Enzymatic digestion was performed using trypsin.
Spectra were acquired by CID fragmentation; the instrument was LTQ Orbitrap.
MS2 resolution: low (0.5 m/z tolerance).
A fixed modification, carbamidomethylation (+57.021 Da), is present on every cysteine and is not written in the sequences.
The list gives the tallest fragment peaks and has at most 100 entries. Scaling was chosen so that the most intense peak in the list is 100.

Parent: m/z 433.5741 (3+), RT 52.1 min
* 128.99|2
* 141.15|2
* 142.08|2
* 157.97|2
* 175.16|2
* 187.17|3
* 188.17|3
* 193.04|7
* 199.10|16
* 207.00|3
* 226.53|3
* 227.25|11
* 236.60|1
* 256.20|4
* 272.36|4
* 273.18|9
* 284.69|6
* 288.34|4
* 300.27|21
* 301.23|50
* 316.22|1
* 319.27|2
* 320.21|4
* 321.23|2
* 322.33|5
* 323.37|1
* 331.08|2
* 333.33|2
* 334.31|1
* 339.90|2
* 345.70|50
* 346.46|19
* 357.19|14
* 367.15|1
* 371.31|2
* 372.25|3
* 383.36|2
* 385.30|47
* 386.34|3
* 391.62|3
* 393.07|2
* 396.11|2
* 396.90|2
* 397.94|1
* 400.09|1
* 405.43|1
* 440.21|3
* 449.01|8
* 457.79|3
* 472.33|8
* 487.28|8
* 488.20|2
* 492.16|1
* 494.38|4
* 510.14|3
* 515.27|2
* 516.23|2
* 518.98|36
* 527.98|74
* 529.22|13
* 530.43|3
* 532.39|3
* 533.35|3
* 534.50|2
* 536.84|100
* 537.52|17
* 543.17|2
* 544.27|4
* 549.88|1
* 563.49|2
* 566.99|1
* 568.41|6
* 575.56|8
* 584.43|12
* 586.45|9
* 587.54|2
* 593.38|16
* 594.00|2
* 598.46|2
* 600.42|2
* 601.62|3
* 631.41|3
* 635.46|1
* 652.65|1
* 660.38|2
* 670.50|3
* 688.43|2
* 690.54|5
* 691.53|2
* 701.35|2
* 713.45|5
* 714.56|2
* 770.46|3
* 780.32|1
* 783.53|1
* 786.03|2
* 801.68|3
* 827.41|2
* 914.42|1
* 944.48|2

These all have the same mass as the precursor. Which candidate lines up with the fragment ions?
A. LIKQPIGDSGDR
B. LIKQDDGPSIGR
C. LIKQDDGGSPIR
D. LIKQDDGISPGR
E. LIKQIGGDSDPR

Answer: C
A count of matched b and y ions gives 6 for A, 16 for B, 20 for C, 15 for D and 8 for E.

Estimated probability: 0.99
Annotated peaks:
175.16	y1
199.10	a2
227.25	b2
288.34	y2
357.19	b6^2
385.30	y3
386.34	y3 13C
449.01	b9-H2O^2
457.79	b9^2
472.33	y4
527.98	y10-H2O^2
536.84	y10^2
568.41	y6-H2O
584.43	y11-H2O^2
586.45	y6
587.54	y6 13C
593.38	y11^2
713.45	b6
714.56	b6 13C
770.46	b7